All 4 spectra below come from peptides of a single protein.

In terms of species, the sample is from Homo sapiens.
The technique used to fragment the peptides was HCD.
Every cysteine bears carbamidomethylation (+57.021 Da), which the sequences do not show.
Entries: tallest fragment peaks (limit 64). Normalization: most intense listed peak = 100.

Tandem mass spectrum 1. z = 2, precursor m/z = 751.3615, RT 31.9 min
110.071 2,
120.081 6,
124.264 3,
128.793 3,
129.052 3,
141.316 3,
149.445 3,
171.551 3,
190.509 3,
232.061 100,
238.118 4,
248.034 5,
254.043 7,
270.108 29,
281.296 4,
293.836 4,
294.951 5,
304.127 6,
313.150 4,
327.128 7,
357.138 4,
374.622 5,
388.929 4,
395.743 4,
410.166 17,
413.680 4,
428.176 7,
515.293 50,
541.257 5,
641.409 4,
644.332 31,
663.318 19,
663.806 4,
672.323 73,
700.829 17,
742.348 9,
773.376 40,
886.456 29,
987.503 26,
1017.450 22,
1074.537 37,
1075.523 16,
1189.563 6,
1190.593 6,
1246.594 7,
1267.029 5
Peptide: TGPGDSTLEEPVGSR
Probability correct: 99%
Peak identities: b3-H2O = 238.118 | internal-PGD = 270.108 | b4 = 313.150 | internal-GPGD = 327.128 | internal-PGDS = 357.138 | b5-H2O = 410.166 | b5 = 428.176 | y5 = 515.293 | y6 = 644.332 | y13-H2O(2+) = 663.318 | y13-NH3(2+) = 663.806 | y13(2+) = 672.323 | y14(2+) = 700.829 | parent-H2O(2+) = 742.348 | y7 = 773.376 | y8 = 886.456 | y9 = 987.503 | y10 = 1074.537 | y11 = 1189.563 | y12 = 1246.594

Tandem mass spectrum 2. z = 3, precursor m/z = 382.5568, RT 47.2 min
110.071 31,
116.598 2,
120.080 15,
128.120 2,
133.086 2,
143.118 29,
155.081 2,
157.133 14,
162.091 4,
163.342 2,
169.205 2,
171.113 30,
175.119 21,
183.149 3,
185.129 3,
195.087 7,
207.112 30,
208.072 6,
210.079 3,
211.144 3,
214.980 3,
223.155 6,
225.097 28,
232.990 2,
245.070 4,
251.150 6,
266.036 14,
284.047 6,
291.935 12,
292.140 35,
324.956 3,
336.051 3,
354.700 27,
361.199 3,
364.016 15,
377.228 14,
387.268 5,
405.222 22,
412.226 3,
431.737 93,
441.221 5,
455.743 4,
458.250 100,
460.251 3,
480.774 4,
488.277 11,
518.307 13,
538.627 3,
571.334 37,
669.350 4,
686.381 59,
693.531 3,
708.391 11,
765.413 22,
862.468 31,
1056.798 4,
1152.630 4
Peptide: VALPGHIPWR
Probability correct: 99%
Peak identities: Imm-H = 110.071 | a2 = 143.118 | internal-PG = 155.081 | internal-AL-CO = 157.133 | b2 = 171.113 | y1 = 175.119 | internal-LP-CO = 183.149 | internal-AL = 185.129 | internal-GH = 195.087 | internal-LP = 211.144 | internal-HI-CO = 223.155 | internal-HI = 251.150 | internal-PGH = 292.140 | y5(2+) = 354.700 | y2 = 361.199 | internal-LPGH = 405.222 | y7(2+) = 431.737 | y3-NH3 = 441.221 | y3 = 458.250 | y8(2+) = 488.277 | y4 = 571.334 | y5 = 708.391 | y6 = 765.413 | y7 = 862.468

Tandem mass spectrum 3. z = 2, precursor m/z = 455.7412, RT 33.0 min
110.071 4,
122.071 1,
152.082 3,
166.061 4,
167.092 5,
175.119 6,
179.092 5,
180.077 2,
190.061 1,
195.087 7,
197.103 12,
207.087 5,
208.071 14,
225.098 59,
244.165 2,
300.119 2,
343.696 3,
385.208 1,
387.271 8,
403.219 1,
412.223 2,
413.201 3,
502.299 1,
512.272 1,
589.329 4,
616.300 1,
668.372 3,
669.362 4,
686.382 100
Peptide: SHPSDLVR
Probability correct: 99%
Peak identities: Imm-H = 110.071 | y1 = 175.119 | a2 = 197.103 | b2-H2O = 207.087 | b2 = 225.098 | internal-PSD = 300.119 | y6(2+) = 343.696 | y3 = 387.271 | y7-H2O(2+) = 403.219 | y7(2+) = 412.223 | internal-PSDL = 413.201 | y4 = 502.299 | internal-PSDLV = 512.272 | y5 = 589.329 | y6-H2O = 668.372 | y6-NH3 = 669.362 | y6 = 686.382

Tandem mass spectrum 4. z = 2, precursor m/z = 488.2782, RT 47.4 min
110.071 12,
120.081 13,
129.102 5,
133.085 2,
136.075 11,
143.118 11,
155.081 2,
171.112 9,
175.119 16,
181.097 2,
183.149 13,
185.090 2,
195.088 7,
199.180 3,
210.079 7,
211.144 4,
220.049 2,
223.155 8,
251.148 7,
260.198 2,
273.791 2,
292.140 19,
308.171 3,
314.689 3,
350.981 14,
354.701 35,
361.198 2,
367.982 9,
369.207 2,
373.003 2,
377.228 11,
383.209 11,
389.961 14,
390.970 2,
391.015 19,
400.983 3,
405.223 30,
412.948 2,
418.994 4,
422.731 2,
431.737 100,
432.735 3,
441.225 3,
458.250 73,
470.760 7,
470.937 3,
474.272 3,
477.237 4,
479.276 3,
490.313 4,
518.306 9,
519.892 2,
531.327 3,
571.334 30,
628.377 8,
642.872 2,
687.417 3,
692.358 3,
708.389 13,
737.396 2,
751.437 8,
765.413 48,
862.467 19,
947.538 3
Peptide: LPGHIPWR
Probability correct: 99%
Peak identities: Imm-H = 110.071 | internal-PG = 155.081 | y1 = 175.119 | a2 = 183.149 | internal-GH = 195.088 | b2 = 211.144 | internal-HI-CO = 223.155 | internal-HI = 251.148 | internal-PGH = 292.140 | internal-GHI = 308.171 | y5(2+) = 354.701 | y2 = 361.198 | a4 = 377.228 | y6(2+) = 383.209 | b4 = 405.223 | y7(2+) = 431.737 | y3-NH3 = 441.225 | y3 = 458.250 | parent-H2O(2+) = 479.276 | a5 = 490.313 | b5 = 518.306 | y4 = 571.334 | y5 = 708.389 | y6 = 765.413 | y7 = 862.467

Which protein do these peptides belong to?
Zinc finger protein 212 (ZNF212, Q9UDV6).

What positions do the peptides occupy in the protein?
TGPGDSTLEEPVGSR (263-277), VALPGHIPWR (412-421), LPGHIPWR (414-421), SHPSDLVR (437-444).

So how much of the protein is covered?
Of 495 residues, they cover 33 (7%).